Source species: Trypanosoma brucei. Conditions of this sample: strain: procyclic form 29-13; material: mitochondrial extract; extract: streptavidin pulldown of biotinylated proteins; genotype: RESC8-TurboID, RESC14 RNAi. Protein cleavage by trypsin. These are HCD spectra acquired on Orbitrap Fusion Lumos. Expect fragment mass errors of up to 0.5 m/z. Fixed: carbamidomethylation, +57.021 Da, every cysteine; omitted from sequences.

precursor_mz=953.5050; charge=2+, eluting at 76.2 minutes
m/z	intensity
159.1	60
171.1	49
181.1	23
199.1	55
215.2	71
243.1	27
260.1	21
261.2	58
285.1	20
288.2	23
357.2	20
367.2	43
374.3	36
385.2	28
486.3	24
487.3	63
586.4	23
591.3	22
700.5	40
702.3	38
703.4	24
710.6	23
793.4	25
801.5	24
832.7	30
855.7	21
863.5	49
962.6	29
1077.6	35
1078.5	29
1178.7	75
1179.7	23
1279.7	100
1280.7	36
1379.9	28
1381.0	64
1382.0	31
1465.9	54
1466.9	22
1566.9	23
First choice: EIPTWTTDVYNVLLNK (near certain)
Modifications: none; Calculated mass: 1904.9884 Da; Error: +3.7 ppm; Explained intensity: 62%; Bonds covered: 13 of 15; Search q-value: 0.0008; From protein: Kinetoplast polyadenylation/uridylation factor 1 (10C8.390, Q587F7); Position in protein: 565-580; Taxon: Trypanosoma brucei
Fragment annotation:
159.1  imm. W
215.2  a2
243.1  b2
261.2  y2
357.2  y3-17
374.3  y3
487.3  y4
586.4  y5
700.5  y6
801.5  a7
832.7  y14(2+)
863.5  y7
962.6  y8
1077.6  y9
1078.5  y9 isotope
1178.7  y10
1179.7  y10 isotope
1279.7  y11
1280.7  y11 isotope
1465.9  y12
1466.9  y12 isotope
1566.9  y13